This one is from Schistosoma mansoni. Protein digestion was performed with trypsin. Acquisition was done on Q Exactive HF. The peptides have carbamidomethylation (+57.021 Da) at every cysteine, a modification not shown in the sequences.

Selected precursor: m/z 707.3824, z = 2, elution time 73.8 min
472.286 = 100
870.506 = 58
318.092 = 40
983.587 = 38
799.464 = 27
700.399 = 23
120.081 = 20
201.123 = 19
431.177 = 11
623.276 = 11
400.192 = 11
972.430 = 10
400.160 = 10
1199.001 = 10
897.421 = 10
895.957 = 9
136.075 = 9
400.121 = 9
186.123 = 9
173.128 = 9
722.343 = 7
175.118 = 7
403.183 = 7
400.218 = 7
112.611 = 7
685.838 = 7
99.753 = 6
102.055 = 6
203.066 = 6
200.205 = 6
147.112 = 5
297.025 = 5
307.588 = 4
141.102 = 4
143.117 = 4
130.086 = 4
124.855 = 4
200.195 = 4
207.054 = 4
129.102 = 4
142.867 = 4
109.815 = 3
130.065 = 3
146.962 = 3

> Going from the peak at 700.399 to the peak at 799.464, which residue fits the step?
Here the gap is 99.065, a match for valine (V) with its residue mass of 99.068.

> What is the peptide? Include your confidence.
1. SDDILAVIDPISR, probability 0.99

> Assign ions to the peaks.
173.128 [int. IS-28], 175.118 [y1], 201.123 [int. IS], 203.066 [b2], 318.092 [b3], 403.183 [a4], 431.177 [b4], 472.286 [y4], 700.399 [y6], 799.464 [y7], 870.506 [y8], 983.587 [y9]

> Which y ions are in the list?
y1, y4, y6, y7, y8 and y9.

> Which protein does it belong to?
Plectin (A0A5K4F5Q6), residues 2279 to 2291.

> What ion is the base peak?
The peak at m/z 472.286 belongs to y4, i.e. the last 4 residues (PISR), charge 1+.

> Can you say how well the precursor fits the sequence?
Theory gives m/z 707.3828; the error is then -0.6 ppm.